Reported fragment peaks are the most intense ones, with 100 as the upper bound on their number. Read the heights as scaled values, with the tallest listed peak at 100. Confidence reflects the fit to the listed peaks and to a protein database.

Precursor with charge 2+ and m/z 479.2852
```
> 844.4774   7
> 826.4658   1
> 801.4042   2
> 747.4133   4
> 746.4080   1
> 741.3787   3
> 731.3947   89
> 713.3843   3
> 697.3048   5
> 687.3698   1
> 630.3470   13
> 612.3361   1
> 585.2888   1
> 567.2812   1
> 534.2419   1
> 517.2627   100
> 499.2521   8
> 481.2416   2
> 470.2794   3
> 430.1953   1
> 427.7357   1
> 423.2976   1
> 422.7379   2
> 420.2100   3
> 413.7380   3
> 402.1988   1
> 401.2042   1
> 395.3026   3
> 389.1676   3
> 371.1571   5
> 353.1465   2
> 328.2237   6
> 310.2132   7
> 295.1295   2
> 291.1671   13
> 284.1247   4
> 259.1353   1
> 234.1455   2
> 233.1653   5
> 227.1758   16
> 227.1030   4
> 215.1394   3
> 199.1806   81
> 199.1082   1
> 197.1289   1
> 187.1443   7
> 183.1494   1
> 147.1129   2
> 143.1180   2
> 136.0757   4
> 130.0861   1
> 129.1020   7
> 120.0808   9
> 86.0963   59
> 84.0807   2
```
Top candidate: LITLPEGSK - 99%
Modifications: none
Chemical formula: C43H76N10O14
Monoisotopic mass: 956.5542 Da
Precursor mass error: +1.7 ppm
Bonds covered: 8 of 8
From protein: PGR5-like protein 1A (KIW84_042086, A0A9D4XBN5)
Protein positions: 348-356
Species: Pisum sativum
Fragment annotation: y5 at 517.2627; y7 at 731.3947; a2 at 199.1806; imm. L/I at 86.0963; b2 at 227.1758; y3 at 291.1671; y6 at 630.3470; y5-H2O at 499.2521; y8 at 844.4774; IT-CO internal at 187.1443; y1-H2O at 129.1020; b3-H2O at 310.2132; b3 at 328.2237; PEGS internal at 371.1571; PE internal at 227.1030; PEG internal at 284.1247; IT internal at 215.1394; y4 at 420.2100; parent-H2O++ at 470.2794; y7-H2O at 713.3843; y8-H2O++ at 413.7380; y1 at 147.1129; imm. K-NH3 at 84.0807; y2 at 234.1455; PE-CO internal at 199.1082; y6-H2O at 612.3361; IT-H2O internal at 197.1289; y5++ at 259.1353; y8-H2O at 826.4658; y4-H2O at 402.1988; y1-NH3 at 130.0861; b4-H2O at 423.2976

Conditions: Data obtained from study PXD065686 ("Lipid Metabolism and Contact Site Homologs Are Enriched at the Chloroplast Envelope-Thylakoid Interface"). Sample from Lathyrus oleraceus. The sample: material: chloroplast membrane fraction; extract: sucrose gradient membrane fraction, in-gel tryptic digest. Proteins were digested with trypsin. The experiment used Orbitrap Eclipse as its mass spectrometer.